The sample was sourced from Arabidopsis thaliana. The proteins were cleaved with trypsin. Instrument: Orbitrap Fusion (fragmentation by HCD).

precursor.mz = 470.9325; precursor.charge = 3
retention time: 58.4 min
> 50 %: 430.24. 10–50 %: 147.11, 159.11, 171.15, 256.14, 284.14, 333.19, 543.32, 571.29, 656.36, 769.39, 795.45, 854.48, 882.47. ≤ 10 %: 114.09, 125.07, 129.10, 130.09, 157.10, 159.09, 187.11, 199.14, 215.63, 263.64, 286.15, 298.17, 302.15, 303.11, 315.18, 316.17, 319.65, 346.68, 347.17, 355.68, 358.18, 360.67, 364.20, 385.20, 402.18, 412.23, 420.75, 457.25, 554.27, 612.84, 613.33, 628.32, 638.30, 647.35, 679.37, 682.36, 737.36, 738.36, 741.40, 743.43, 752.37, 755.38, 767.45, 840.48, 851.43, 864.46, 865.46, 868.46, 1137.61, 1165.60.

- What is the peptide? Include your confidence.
  1. VSNRNPSLLPWK (0.99)

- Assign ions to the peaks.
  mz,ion
129.10,y_1-H2O
130.09,y_1-NH3
147.11,y_1
159.09,imm. W
159.11,a_2
187.11,b_2
215.63,y_3 2+
256.14,internal PW-CO
284.14,internal PW
286.15,b_5 2+
298.17,internal PSL
315.18,y_2-H2O
316.17,y_2-NH3
333.19,y_2
358.18,internal SNR
385.20,internal NRN
412.23,y_7-NH3 2+
420.75,y_7 2+
430.24,y_3
457.25,b_4
543.32,y_4
554.27,b_5-NH3
571.29,b_5
612.84,y_10 2+
647.35,y_11-H2O 2+
656.36,y_11 2+
737.36,b_7-H2O
738.36,b_7-NH3
755.38,b_7
851.43,b_8-NH3
868.46,b_8

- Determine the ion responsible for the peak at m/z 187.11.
  Peak m/z 187.11 -> b_2: the first 2 residues (VS), charge 1+.

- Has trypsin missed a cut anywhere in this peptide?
  1 left uncut: after R4.

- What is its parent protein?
  Glyceraldehyde-3-phosphate dehydrogenase GAPA1, chloroplastic (GAPA1, P25856), residues 137 to 148 (shared; other genes: 1).